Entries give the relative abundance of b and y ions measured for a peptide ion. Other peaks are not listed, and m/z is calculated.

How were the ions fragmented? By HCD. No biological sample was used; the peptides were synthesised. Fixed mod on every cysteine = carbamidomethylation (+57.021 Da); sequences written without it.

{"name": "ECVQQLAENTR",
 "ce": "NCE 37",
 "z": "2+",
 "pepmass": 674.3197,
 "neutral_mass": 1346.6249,
 "mz": [175.119,276.167,290.081,390.210,519.252,590.289,703.373,831.432,959.490,1058.559],
 "intensity": [0.340,0.167,0.579,0.230,0.342,0.930,0.808,0.688,1.000,0.535],
 "ann": ["y1","y2","b2","y3","y4","y5","y6","y7","y8","y9"]}

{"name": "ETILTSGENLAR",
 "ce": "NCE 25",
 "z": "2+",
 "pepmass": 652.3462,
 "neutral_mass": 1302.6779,
 "mz": [175.119,231.098,246.156,344.182,359.240,373.693,424.217,457.266,473.283,480.759,537.301,558.313,587.825,602.326,645.345,659.347,702.367,746.379,831.409,847.427,945.452,960.511,1058.536,1073.595,1174.643],
 "intensity": [0.025,0.116,0.035,0.247,0.013,0.002,0.022,0.085,0.047,0.043,0.048,0.042,0.006,0.046,0.008,0.275,0.002,0.617,0.005,1.000,0.003,0.464,0.005,0.094,0.003],
 "ann": ["y1","b2","y2","b3","y3","y7++","y8++","b4","y4","y9++","y10++","b5","y11++","y5","b6","y6","b7","y7","b8","y8","b9","y9","b10","y10","y11"]}

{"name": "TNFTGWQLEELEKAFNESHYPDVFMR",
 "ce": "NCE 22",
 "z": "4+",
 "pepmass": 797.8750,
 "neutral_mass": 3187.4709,
 "mz": [175.119,216.098,363.166,382.692,464.214,464.223,521.235,532.753,552.296,576.269,580.944,661.652,697.812,704.667,707.315,747.681,754.687,764.376,771.346,785.376,788.886,806.864,809.041,828.062,835.373,870.912,890.088,909.095,927.439,935.433,942.778,948.457,991.801,1019.481,1029.815,1121.018,1177.560,1241.589],
 "intensity": [0.012,1.000,0.368,0.009,0.173,0.173,0.032,0.017,0.035,0.045,0.010,0.011,0.010,0.027,0.033,0.032,0.009,0.139,0.027,0.117,0.041,0.033,0.035,0.170,0.010,0.024,0.160,0.615,0.037,0.012,0.644,0.011,0.675,0.013,0.020,0.019,0.021,0.016],
 "ann": ["y1","b2","b3","y6++","b4","y7++","b5","y8++","y4","y9++","y14+++","y16+++","y11++","y17+++","b6","y18+++","b19+++","y6","y12++","y19+++","b13++","y13++","b20+++","y20+++","b7","y14++","y21+++","y22+++","y7","y15++","y23+++","b8","y24+++","b17++","y25+++","y18++","y19++","y20++"]}

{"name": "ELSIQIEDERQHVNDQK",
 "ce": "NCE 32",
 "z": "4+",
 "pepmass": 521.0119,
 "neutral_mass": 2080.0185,
 "mz": [147.113,243.134,275.171,302.158,370.688,385.195,390.198,423.537,466.552,504.241,504.246,512.768,546.933,577.289,584.627,603.310,613.638,634.803,699.324,740.369,755.866,819.895,868.427,919.953],
 "intensity": [0.224,0.202,0.833,0.012,0.020,0.222,0.108,0.058,0.157,0.898,0.898,0.113,0.180,0.624,0.100,0.227,0.097,0.360,1.000,0.092,0.993,0.769,0.020,0.019],
 "ann": ["y1","b2","y2","y5++","y6++","y9+++","y3","y10+++","y11+++","y4","y12+++","y8++","y13+++","y9++","y14+++","y5","y15+++","y10++","y11++","y6","y12++","y13++","y7","y15++"]}

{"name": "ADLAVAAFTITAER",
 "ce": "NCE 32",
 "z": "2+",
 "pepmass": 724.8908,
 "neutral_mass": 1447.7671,
 "mz": [175.119,187.071,300.155,304.162,371.193,375.199,419.227,470.261,476.246,541.298,589.330,612.335,690.378,837.446,908.484,979.521,1078.589,1149.626,1262.710],
 "intensity": [0.094,0.031,0.471,0.025,0.320,0.039,0.010,0.110,0.092,0.066,0.096,0.026,0.190,0.386,0.509,1.000,0.413,0.156,0.011],
 "ann": ["y1","b2","b3","y2","b4","y3","y7++","b5","y4","b6","y5","b7","y6","y7","y8","y9","y10","y11","y12"]}

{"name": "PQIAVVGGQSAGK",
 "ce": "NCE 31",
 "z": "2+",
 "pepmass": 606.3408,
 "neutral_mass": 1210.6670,
 "mz": [147.113,204.134,226.119,275.171,339.203,362.203,410.240,490.262,509.308,547.283,604.305,608.377,703.373,802.442,873.479,986.563],
 "intensity": [0.151,0.091,0.396,0.061,0.267,0.105,0.516,0.041,0.339,0.230,0.968,0.118,0.981,0.852,1.000,0.125],
 "ann": ["y1","y2","b2","y3","b3","y4","b4","y5","b5","y6","y7","b6","y8","y9","y10","y11"]}

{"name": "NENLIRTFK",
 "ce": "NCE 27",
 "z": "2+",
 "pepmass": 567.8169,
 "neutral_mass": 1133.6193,
 "mz": [147.113,244.093,276.169,294.181,358.136,370.706,389.253,395.229,421.230,446.274,471.220,494.764,510.795,551.330,584.304,664.414,740.405,777.498,841.453,891.541,988.521,1020.584],
 "intensity": [0.461,0.951,0.022,0.167,0.507,0.046,0.024,0.162,0.103,0.559,0.378,0.031,0.573,0.576,0.068,0.779,0.149,0.395,0.189,1.000,0.399,0.040],
 "ann": ["y1","b2","y4++","y2","b3","b6++","y6++","y3","b7++","y7++","b4","b8++","y8++","y4","b5","y5","b6","y6","b7","y7","b8","y8"]}

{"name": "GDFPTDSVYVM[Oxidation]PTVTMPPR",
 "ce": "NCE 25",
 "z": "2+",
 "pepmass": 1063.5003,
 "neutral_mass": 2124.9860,
 "mz": [369.224,601.313,720.284,819.352,898.482,903.942,977.476,982.415,1045.517,1081.484,1144.585,1228.519,1307.649,1406.717,1493.749,1608.776,1709.824],
 "intensity": [0.604,0.148,0.103,0.282,0.758,0.914,0.458,0.220,0.740,0.126,0.398,0.169,1.000,0.107,0.207,0.079,0.119],
 "ann": ["y3","y5","b7","b8","y8","y16++","y17++","b9","y9","b10","y10","b11","y11","y12","y13","y14","y15"]}

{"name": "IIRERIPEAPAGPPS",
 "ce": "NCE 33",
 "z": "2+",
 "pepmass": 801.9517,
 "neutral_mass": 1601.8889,
 "mz": [203.103,227.175,300.155,357.177,383.277,428.214,439.782,504.303,512.319,525.267,539.822,588.348,596.304,623.867,652.378,668.420,688.868,700.904,745.410,749.430,781.504,822.399,935.483,1007.600,1078.637,1091.584,1220.627,1246.727,1303.748],
 "intensity": [0.260,0.025,1.000,0.215,0.087,0.010,0.005,0.187,0.107,0.351,0.112,0.085,0.200,0.138,0.314,0.079,0.060,0.229,0.051,0.101,0.054,0.136,0.027,0.109,0.044,0.074,0.058,0.020,0.056],
 "ann": ["y2","b2","y3","y4","b3","y5","b7++","b8++","b4","y6","b9++","b10++","y7","b11++","b12++","b5","y13++","b13++","y14++","b14++","b6","y9","y10","b8","b9","y11","y12","b11","b12"]}

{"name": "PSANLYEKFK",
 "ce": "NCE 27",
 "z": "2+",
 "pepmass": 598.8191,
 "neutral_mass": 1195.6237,
 "mz": [147.113,185.092,294.181,370.172,422.276,483.256,506.777,525.766,550.293,551.319,714.382,775.362,827.466,903.457,941.509,1012.546,1050.526,1099.578],
 "intensity": [0.777,0.534,0.574,0.169,0.234,0.170,0.180,0.149,0.448,0.146,0.475,0.180,0.189,0.343,0.524,0.659,0.158,1.000],
 "ann": ["y1","b2","y2","b4","y3","b5","y8++","b9++","y9++","y4","y5","b7","y6","b8","y7","y8","b9","y9"]}